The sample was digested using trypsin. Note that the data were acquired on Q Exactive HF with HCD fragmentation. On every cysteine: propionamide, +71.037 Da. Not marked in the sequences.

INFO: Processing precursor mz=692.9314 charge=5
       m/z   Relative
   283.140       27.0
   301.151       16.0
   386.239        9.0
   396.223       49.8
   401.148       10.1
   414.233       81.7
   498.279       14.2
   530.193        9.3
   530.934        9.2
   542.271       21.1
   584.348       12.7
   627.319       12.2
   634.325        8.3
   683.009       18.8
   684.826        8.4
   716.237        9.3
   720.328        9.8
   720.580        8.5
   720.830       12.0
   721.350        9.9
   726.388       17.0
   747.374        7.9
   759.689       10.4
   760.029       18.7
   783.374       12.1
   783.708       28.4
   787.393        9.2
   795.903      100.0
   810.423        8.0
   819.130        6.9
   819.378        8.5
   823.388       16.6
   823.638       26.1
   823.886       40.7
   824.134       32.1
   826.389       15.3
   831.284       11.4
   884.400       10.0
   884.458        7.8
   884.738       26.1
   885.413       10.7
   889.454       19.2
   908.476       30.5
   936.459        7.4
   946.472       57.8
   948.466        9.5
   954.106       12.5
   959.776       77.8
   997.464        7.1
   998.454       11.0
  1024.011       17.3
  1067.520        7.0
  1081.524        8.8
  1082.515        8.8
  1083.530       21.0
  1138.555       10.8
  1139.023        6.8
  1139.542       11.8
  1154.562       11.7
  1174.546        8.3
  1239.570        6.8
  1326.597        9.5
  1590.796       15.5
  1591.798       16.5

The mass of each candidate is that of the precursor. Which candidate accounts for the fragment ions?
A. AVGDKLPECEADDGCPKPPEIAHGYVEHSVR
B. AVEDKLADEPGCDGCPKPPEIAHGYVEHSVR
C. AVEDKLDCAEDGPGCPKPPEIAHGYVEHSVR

A, that is, AVGDKLPECEADDGCPKPPEIAHGYVEHSVR.

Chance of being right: 0.99
Labelled peaks: 301.151 GDK internal | 401.148 PEC internal | 414.233 GDKL internal | 498.279 y4 | 530.193 PECE internal | 530.934 y14^3 | 542.271 y9^2 | 584.348 b6 | 627.319 y5 | 634.325 y11^2 | 683.009 y18^3 | 721.350 y19^3 | 726.388 y6 | 747.374 y13^2 | 759.689 y20^3 | 760.029 y20^3 iso1 | 783.374 y21^3 | 783.708 y21^3 iso1 | 787.393 y14-NH3^2 | 795.903 y14^2 | 810.423 b8 | 826.389 y22^3 | 884.400 y23^3 | 884.738 y23^3 iso1 | 889.454 y7 | 908.476 y16^2 | 946.472 y8 | 959.776 y25^3 | 997.464 y26^3 | 1024.011 y18^2 | 1081.524 y19^2 | 1083.530 y9 | 1139.023 y20^2 | 1154.562 y10 | 1174.546 y21^2 | 1590.796 y14 | 1591.798 y14 iso1